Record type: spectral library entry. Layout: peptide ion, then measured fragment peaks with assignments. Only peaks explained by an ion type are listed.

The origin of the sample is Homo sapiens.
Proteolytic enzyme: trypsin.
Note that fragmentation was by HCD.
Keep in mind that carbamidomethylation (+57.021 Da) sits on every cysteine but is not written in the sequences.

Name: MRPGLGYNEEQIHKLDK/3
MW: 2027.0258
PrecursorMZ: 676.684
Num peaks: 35
110.072 150 imm H
129.103 999 y1-18
130.087 285 y1-17
136.076 140 imm Y
147.113 394 y1
262.139 300 y2
266.161 113 int HK
271.123 372 b2-17
278.153 148 b5(2+)
288.148 421 b2
375.224 321 y3
377.236 87 y6(2+)
448.216 338 int LGYN
503.315 291 y4
555.302 100 b5
574.275 85 b10(2+)
612.327 319 b6
638.296 106 b11(2+)
640.378 477 y5
670.680 616 precursor-18(3+)
671.011 847 precursor-17(3+)
753.464 325 y6
775.390 310 b7
827.414 287 b14(2+)
862.439 116 y15-17(2+)
870.944 136 y15(2+)
871.448 236 y15(2+)+i
881.522 90 y7
883.956 242 b15(2+)
889.439 286 b8
941.466 357 b16(2+)
1010.555 104 y8
1018.476 227 b9
1147.533 88 b10
1388.658 100 b12
Conf.: 99%